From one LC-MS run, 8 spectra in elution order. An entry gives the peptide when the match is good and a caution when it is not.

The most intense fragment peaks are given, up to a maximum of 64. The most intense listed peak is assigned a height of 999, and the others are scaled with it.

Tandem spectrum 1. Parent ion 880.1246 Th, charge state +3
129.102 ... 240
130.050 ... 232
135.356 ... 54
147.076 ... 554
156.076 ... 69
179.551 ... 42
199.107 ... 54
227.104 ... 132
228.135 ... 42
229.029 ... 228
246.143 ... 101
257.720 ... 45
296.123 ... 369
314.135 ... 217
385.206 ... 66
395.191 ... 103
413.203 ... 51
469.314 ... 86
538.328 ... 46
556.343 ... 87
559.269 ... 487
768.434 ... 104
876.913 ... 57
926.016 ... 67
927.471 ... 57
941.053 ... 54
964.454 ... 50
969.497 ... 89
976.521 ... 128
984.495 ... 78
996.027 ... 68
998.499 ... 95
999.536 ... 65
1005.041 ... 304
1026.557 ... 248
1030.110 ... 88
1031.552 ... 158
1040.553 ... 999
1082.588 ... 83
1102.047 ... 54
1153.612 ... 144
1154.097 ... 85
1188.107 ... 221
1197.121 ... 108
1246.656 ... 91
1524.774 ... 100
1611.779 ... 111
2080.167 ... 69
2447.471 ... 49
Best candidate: KVQISPDSGGLPERSVSLTGAPESVQ - 90%
Explained intensity: 72%
Fragment assignments:
129.102 ... 240 = unassigned
130.050 ... 232 = y1-NH3
135.356 ... 54 = unassigned
147.076 ... 554 = y1
156.076 ... 69 = unassigned
179.551 ... 42 = unassigned
199.107 ... 54 = PE-CO internal
227.104 ... 132 = PE internal
228.135 ... 42 = y2-H2O
229.029 ... 228 = unassigned
246.143 ... 101 = y2
257.720 ... 45 = unassigned
296.123 ... 369 = PES-H2O internal
314.135 ... 217 = PES internal
385.206 ... 66 = unassigned
395.191 ... 103 = unassigned
413.203 ... 51 = ISPD internal
469.314 ... 86 = b4
538.328 ... 46 = b5-H2O
556.343 ... 87 = b5
559.269 ... 487 = y5
768.434 ... 104 = b7
876.913 ... 57 = unassigned
926.016 ... 67 = b18++
927.471 ... 57 = y19-NH3++
941.053 ... 54 = unassigned
964.454 ... 50 = unassigned
969.497 ... 89 = b10
976.521 ... 128 = b19++
984.495 ... 78 = y20-H2O++
996.027 ... 68 = b20-H2O++
998.499 ... 95 = unassigned
999.536 ... 65 = unassigned
1005.041 ... 304 = b20++
1026.557 ... 248 = unassigned
1030.110 ... 88 = unassigned
1031.552 ... 158 = b21-H2O++
1040.553 ... 999 = b21++
1082.588 ... 83 = b11
1102.047 ... 54 = unassigned
1153.612 ... 144 = b23++
1154.097 ... 85 = unassigned
1188.107 ... 221 = b24-H2O++
1197.121 ... 108 = b24++
1246.656 ... 91 = b25++
1524.774 ... 100 = unassigned
1611.779 ... 111 = unassigned
2080.167 ... 69 = unassigned
2447.471 ... 49 = unassigned

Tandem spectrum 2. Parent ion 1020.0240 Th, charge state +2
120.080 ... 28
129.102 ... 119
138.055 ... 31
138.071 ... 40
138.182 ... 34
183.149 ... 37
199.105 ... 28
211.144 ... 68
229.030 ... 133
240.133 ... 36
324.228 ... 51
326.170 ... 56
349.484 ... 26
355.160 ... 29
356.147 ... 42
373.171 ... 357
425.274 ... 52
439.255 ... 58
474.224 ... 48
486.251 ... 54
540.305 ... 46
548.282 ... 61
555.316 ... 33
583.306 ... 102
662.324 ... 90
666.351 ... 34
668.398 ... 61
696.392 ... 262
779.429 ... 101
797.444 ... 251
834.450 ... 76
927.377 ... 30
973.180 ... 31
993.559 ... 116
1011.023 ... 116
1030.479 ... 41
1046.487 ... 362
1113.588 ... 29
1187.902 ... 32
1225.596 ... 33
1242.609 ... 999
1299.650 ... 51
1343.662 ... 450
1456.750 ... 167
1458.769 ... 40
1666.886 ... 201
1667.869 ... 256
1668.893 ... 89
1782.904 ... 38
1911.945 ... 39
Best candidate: KEDPLLTPVPASENPFRE - 90%
Explained intensity: 76%
Fragment assignments:
120.080 ... 28 = F immonium
129.102 ... 119 = unassigned
138.055 ... 31 = unassigned
138.071 ... 40 = unassigned
138.182 ... 34 = unassigned
183.149 ... 37 = PL-CO internal
199.105 ... 28 = unassigned
211.144 ... 68 = PL internal
229.030 ... 133 = unassigned
240.133 ... 36 = b2-H2O
324.228 ... 51 = PLL internal
326.170 ... 56 = DPL internal
349.484 ... 26 = unassigned
355.160 ... 29 = b3-H2O
356.147 ... 42 = b3-NH3
373.171 ... 357 = b3
425.274 ... 52 = PLLT internal
439.255 ... 58 = DPLL internal
474.224 ... 48 = unassigned
486.251 ... 54 = unassigned
540.305 ... 46 = unassigned
548.282 ... 61 = y4
555.316 ... 33 = a5
583.306 ... 102 = b5
662.324 ... 90 = y5
666.351 ... 34 = unassigned
668.398 ... 61 = a6
696.392 ... 262 = b6
779.429 ... 101 = b7-H2O
797.444 ... 251 = b7
834.450 ... 76 = unassigned
927.377 ... 30 = unassigned
973.180 ... 31 = unassigned
993.559 ... 116 = b9
1011.023 ... 116 = parent-H2O++
1030.479 ... 41 = unassigned
1046.487 ... 362 = y9
1113.588 ... 29 = unassigned
1187.902 ... 32 = unassigned
1225.596 ... 33 = y11-NH3
1242.609 ... 999 = y11
1299.650 ... 51 = unassigned
1343.662 ... 450 = y12
1456.750 ... 167 = y13
1458.769 ... 40 = unassigned
1666.886 ... 201 = y15
1667.869 ... 256 = unassigned
1668.893 ... 89 = unassigned
1782.904 ... 38 = unassigned
1911.945 ... 39 = unassigned

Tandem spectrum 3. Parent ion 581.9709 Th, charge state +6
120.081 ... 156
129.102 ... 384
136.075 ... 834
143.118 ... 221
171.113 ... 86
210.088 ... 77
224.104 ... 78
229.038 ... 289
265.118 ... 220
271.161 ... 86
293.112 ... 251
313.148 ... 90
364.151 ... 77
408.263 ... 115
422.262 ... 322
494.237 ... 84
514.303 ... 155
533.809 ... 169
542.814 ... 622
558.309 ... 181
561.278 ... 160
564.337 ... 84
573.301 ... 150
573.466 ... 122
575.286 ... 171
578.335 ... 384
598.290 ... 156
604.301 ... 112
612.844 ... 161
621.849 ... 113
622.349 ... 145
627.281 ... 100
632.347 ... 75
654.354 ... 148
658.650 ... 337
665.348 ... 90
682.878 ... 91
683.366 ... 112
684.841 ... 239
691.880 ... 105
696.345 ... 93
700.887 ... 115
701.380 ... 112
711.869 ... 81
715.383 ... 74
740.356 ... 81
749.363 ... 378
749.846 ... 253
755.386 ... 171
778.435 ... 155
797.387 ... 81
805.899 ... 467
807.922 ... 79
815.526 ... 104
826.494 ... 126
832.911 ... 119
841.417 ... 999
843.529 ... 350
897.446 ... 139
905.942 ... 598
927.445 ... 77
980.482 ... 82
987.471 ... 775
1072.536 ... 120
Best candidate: KGLFRAAVPSGASTGIYEALELRDNDKTRYMG - 90%
Explained intensity: 73%
Fragment assignments:
120.081 ... 156 = F immonium
129.102 ... 384 = unassigned
136.075 ... 834 = Y immonium
143.118 ... 221 = GL-CO internal
171.113 ... 86 = GL internal
210.088 ... 77 = unassigned
224.104 ... 78 = unassigned
229.038 ... 289 = unassigned
265.118 ... 220 = YE-CO internal
271.161 ... 86 = unassigned
293.112 ... 251 = YE internal
313.148 ... 90 = PSGA internal
364.151 ... 77 = YEA internal
408.263 ... 115 = unassigned
422.262 ... 322 = b8++
494.237 ... 84 = unassigned
514.303 ... 155 = b10++
533.809 ... 169 = b11-H2O++
542.814 ... 622 = b11++
558.309 ... 181 = unassigned
561.278 ... 160 = y14+++
564.337 ... 84 = unassigned
573.301 ... 150 = unassigned
573.466 ... 122 = unassigned
575.286 ... 171 = unassigned
578.335 ... 384 = b12++
598.290 ... 156 = unassigned
604.301 ... 112 = y15+++
612.844 ... 161 = b13-H2O++
621.849 ... 113 = b13++
622.349 ... 145 = b13++ 13C
627.281 ... 100 = y5
632.347 ... 75 = unassigned
654.354 ... 148 = unassigned
658.650 ... 337 = y16+++
665.348 ... 90 = unassigned
682.878 ... 91 = unassigned
683.366 ... 112 = unassigned
684.841 ... 239 = y11++
691.880 ... 105 = b15-H2O++
696.345 ... 93 = y17+++
700.887 ... 115 = b15++
701.380 ... 112 = unassigned
711.869 ... 81 = unassigned
715.383 ... 74 = unassigned
740.356 ... 81 = y12-H2O++
749.363 ... 378 = y12++
749.846 ... 253 = unassigned
755.386 ... 171 = y6
778.435 ... 155 = unassigned
797.387 ... 81 = y13-NH3++
805.899 ... 467 = y13++
807.922 ... 79 = unassigned
815.526 ... 104 = a8
826.494 ... 126 = b8-NH3
832.911 ... 119 = y14-NH3++
841.417 ... 999 = y14++
843.529 ... 350 = b8
897.446 ... 139 = unassigned
905.942 ... 598 = y15++
927.445 ... 77 = unassigned
980.482 ... 82 = unassigned
987.471 ... 775 = y16++
1072.536 ... 120 = y18++

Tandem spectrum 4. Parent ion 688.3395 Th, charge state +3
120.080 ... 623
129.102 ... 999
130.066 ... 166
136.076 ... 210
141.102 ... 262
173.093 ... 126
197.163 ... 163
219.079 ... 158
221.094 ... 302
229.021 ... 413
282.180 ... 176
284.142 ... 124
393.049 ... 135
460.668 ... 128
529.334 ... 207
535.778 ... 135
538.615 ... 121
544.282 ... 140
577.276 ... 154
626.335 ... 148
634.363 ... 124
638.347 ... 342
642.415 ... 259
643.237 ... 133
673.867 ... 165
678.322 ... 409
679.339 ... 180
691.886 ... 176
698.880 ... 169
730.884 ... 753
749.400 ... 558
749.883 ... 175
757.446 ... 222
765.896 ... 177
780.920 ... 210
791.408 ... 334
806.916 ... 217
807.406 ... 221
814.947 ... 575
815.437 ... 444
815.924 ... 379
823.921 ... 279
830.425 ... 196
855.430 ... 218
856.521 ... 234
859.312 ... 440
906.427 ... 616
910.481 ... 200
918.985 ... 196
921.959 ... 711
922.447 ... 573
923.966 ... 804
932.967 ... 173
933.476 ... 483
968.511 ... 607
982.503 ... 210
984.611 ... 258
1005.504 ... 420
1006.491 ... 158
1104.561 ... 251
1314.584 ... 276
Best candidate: KSSILLDVKPWDDETDMA - 99%
Explained intensity: 18%
Fragment assignments:
120.080 ... 623 = unassigned
129.102 ... 999 = unassigned
130.066 ... 166 = unassigned
136.076 ... 210 = unassigned
141.102 ... 262 = unassigned
173.093 ... 126 = unassigned
197.163 ... 163 = unassigned
219.079 ... 158 = unassigned
221.094 ... 302 = y2
229.021 ... 413 = unassigned
282.180 ... 176 = unassigned
284.142 ... 124 = unassigned
393.049 ... 135 = unassigned
460.668 ... 128 = unassigned
529.334 ... 207 = b5
535.778 ... 135 = unassigned
538.615 ... 121 = unassigned
544.282 ... 140 = unassigned
577.276 ... 154 = unassigned
626.335 ... 148 = unassigned
634.363 ... 124 = b11++
638.347 ... 342 = unassigned
642.415 ... 259 = b6
643.237 ... 133 = unassigned
673.867 ... 165 = unassigned
678.322 ... 409 = unassigned
679.339 ... 180 = unassigned
691.886 ... 176 = b12++
698.880 ... 169 = unassigned
730.884 ... 753 = unassigned
749.400 ... 558 = b13++
749.883 ... 175 = unassigned
757.446 ... 222 = b7
765.896 ... 177 = unassigned
780.920 ... 210 = unassigned
791.408 ... 334 = unassigned
806.916 ... 217 = unassigned
807.406 ... 221 = unassigned
814.947 ... 575 = unassigned
815.437 ... 444 = unassigned
815.924 ... 379 = unassigned
823.921 ... 279 = unassigned
830.425 ... 196 = unassigned
855.430 ... 218 = b15-H2O++
856.521 ... 234 = b8
859.312 ... 440 = unassigned
906.427 ... 616 = unassigned
910.481 ... 200 = unassigned
918.985 ... 196 = unassigned
921.959 ... 711 = b16++
922.447 ... 573 = unassigned
923.966 ... 804 = unassigned
932.967 ... 173 = unassigned
933.476 ... 483 = unassigned
968.511 ... 607 = unassigned
982.503 ... 210 = unassigned
984.611 ... 258 = b9
1005.504 ... 420 = unassigned
1006.491 ... 158 = unassigned
1104.561 ... 251 = unassigned
1314.584 ... 276 = unassigned

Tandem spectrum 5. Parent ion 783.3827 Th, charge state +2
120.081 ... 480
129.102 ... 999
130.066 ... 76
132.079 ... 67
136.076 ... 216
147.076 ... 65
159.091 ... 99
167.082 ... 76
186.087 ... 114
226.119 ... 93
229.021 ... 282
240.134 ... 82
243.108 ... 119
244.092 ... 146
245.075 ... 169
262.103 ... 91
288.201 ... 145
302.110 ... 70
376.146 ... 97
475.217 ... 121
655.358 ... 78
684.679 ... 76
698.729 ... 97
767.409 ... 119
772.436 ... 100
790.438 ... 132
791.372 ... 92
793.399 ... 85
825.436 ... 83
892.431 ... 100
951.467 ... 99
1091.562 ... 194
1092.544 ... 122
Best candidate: KNISFTVWDVGGQD - 90%
Explained intensity: 37%
Fragment assignments:
120.081 ... 480 = F immonium
129.102 ... 999 = unassigned
130.066 ... 76 = unassigned
132.079 ... 67 = unassigned
136.076 ... 216 = unassigned
147.076 ... 65 = unassigned
159.091 ... 99 = W immonium
167.082 ... 76 = unassigned
186.087 ... 114 = unassigned
226.119 ... 93 = b2-NH3
229.021 ... 282 = unassigned
240.134 ... 82 = unassigned
243.108 ... 119 = GGQ internal
244.092 ... 146 = y2-H2O
245.075 ... 169 = y2-NH3
262.103 ... 91 = y2
288.201 ... 145 = unassigned
302.110 ... 70 = unassigned
376.146 ... 97 = y4
475.217 ... 121 = y5
655.358 ... 78 = unassigned
684.679 ... 76 = unassigned
698.729 ... 97 = unassigned
767.409 ... 119 = unassigned
772.436 ... 100 = b7-H2O
790.438 ... 132 = b7
791.372 ... 92 = unassigned
793.399 ... 85 = unassigned
825.436 ... 83 = unassigned
892.431 ... 100 = unassigned
951.467 ... 99 = unassigned
1091.562 ... 194 = b9
1092.544 ... 122 = unassigned

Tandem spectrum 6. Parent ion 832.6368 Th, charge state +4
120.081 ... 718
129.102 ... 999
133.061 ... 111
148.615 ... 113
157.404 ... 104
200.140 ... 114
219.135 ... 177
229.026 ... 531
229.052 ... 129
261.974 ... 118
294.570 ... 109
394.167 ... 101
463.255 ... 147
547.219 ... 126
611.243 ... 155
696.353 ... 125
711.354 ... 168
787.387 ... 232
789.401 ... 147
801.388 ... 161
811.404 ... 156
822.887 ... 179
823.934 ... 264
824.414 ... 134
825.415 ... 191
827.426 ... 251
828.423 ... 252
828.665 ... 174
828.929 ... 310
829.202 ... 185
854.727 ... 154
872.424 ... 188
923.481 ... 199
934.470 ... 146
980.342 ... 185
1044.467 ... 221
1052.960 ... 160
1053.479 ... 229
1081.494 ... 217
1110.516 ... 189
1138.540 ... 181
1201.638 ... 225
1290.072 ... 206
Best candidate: KEAESC[Carbamidomethyl]DC[Carbamidomethyl]LQGFQLTHSLGGGTGSGM[Oxidation]GTLLIS - 30% / KEAESC[Carbamidomethyl]DC[Carbamidomethyl]LQGFQLTHSLGGGTGSGM[Oxidation]GTLLLS - 30%
Fragment assignments under the best match:
120.081 ... 718 = F immonium
129.102 ... 999 = unassigned
133.061 ... 111 = unassigned
148.615 ... 113 = unassigned
157.404 ... 104 = unassigned
200.140 ... 114 = unassigned
219.135 ... 177 = y2
229.026 ... 531 = unassigned
229.052 ... 129 = unassigned
261.974 ... 118 = unassigned
294.570 ... 109 = unassigned
394.167 ... 101 = unassigned
463.255 ... 147 = unassigned
547.219 ... 126 = b9++
611.243 ... 155 = b10++
696.353 ... 125 = unassigned
711.354 ... 168 = unassigned
787.387 ... 232 = unassigned
789.401 ... 147 = unassigned
801.388 ... 161 = unassigned
811.404 ... 156 = unassigned
822.887 ... 179 = unassigned
823.934 ... 264 = unassigned
824.414 ... 134 = unassigned
825.415 ... 191 = unassigned
827.426 ... 251 = unassigned
828.423 ... 252 = unassigned
828.665 ... 174 = unassigned
828.929 ... 310 = unassigned
829.202 ... 185 = unassigned
854.727 ... 154 = unassigned
872.424 ... 188 = unassigned
923.481 ... 199 = unassigned
934.470 ... 146 = unassigned
980.342 ... 185 = b8
1044.467 ... 221 = b18-NH3++
1052.960 ... 160 = b18++
1053.479 ... 229 = unassigned
1081.494 ... 217 = b19++
1110.516 ... 189 = unassigned
1138.540 ... 181 = unassigned
1201.638 ... 225 = unassigned
1290.072 ... 206 = unassigned

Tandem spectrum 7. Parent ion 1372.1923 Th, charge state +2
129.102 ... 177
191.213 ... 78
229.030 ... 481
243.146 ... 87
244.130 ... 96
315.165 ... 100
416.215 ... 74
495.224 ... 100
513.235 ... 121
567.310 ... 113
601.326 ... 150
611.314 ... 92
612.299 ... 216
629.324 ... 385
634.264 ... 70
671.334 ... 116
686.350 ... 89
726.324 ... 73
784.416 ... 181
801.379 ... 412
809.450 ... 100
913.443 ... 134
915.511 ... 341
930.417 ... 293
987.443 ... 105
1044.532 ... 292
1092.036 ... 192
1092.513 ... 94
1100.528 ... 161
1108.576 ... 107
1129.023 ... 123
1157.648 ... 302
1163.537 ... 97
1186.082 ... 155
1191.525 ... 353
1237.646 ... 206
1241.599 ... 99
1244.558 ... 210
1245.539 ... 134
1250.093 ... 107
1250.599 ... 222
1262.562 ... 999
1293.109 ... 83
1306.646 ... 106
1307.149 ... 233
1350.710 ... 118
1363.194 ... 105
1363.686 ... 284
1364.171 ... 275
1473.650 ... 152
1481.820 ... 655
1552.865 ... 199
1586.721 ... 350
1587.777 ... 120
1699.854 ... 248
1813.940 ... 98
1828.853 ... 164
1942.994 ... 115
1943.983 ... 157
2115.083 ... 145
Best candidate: KDATNVGDEGGFAPNILENKEGLELL - 99%
Explained intensity: 75%
Fragment assignments:
129.102 ... 177 = unassigned
191.213 ... 78 = unassigned
229.030 ... 481 = unassigned
243.146 ... 87 = NK internal
244.130 ... 96 = b2
315.165 ... 100 = b3
416.215 ... 74 = b4
495.224 ... 100 = unassigned
513.235 ... 121 = b5-NH3
567.310 ... 113 = PNILE internal
601.326 ... 150 = a6
611.314 ... 92 = b6-H2O
612.299 ... 216 = b6-NH3
629.324 ... 385 = b6
634.264 ... 70 = unassigned
671.334 ... 116 = unassigned
686.350 ... 89 = b7
726.324 ... 73 = unassigned
784.416 ... 181 = unassigned
801.379 ... 412 = b8
809.450 ... 100 = unassigned
913.443 ... 134 = unassigned
915.511 ... 341 = y8
930.417 ... 293 = b9
987.443 ... 105 = b10
1044.532 ... 292 = unassigned
1092.036 ... 192 = b21-NH3++
1092.513 ... 94 = unassigned
1100.528 ... 161 = b21++
1108.576 ... 107 = unassigned
1129.023 ... 123 = b22++
1157.648 ... 302 = y10
1163.537 ... 97 = a12
1186.082 ... 155 = unassigned
1191.525 ... 353 = b12
1237.646 ... 206 = unassigned
1241.599 ... 99 = b24-NH3++
1244.558 ... 210 = b13-H2O
1245.539 ... 134 = b13-NH3
1250.093 ... 107 = b24++
1250.599 ... 222 = b24++ 13C
1262.562 ... 999 = b13
1293.109 ... 83 = unassigned
1306.646 ... 106 = b25++
1307.149 ... 233 = b25++ 13C
1350.710 ... 118 = unassigned
1363.194 ... 105 = parent-H2O++
1363.686 ... 284 = parent-NH3++
1364.171 ... 275 = unassigned
1473.650 ... 152 = b15
1481.820 ... 655 = y13
1552.865 ... 199 = y14
1586.721 ... 350 = b16
1587.777 ... 120 = unassigned
1699.854 ... 248 = b17
1813.940 ... 98 = y17
1828.853 ... 164 = b18
1942.994 ... 115 = y18
1943.983 ... 157 = y18 13C
2115.083 ... 145 = y20

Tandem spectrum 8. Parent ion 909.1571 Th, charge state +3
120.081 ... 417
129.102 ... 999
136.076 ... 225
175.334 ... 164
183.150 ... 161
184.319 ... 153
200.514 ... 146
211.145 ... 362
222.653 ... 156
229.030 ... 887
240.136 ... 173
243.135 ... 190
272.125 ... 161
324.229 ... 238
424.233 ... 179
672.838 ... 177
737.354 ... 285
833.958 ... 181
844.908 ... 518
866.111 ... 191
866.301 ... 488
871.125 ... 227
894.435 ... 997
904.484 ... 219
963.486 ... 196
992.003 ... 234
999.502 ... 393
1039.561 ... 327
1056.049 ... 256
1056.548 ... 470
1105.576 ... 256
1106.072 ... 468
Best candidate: KAVMDHISDSFLETNVPLLVLIEAA - 90%
Explained intensity: 44%
Fragment assignments:
120.081 ... 417 = F immonium
129.102 ... 999 = unassigned
136.076 ... 225 = unassigned
175.334 ... 164 = unassigned
183.150 ... 161 = unassigned
184.319 ... 153 = unassigned
200.514 ... 146 = unassigned
211.145 ... 362 = unassigned
222.653 ... 156 = unassigned
229.030 ... 887 = unassigned
240.136 ... 173 = unassigned
243.135 ... 190 = unassigned
272.125 ... 161 = y3-H2O
324.229 ... 238 = PLL internal
424.233 ... 179 = unassigned
672.838 ... 177 = b12++
737.354 ... 285 = b13++
833.958 ... 181 = unassigned
844.908 ... 518 = b15++
866.111 ... 191 = unassigned
866.301 ... 488 = unassigned
871.125 ... 227 = unassigned
894.435 ... 997 = b16++
904.484 ... 219 = unassigned
963.486 ... 196 = unassigned
992.003 ... 234 = unassigned
999.502 ... 393 = b18++
1039.561 ... 327 = unassigned
1056.049 ... 256 = b19++
1056.548 ... 470 = b19++ 13C
1105.576 ... 256 = b20++
1106.072 ... 468 = b20++ 13C

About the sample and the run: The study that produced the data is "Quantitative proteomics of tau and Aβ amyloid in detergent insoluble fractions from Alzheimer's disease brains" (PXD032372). The sample is from Homo sapiens. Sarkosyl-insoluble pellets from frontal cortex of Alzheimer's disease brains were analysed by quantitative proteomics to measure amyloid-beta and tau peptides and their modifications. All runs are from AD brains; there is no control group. Experimental condition: material: frontal cortex; clinical group: Alzheimer's disease. Digested with Lys-N. Acquisition: HCD on Orbitrap Eclipse.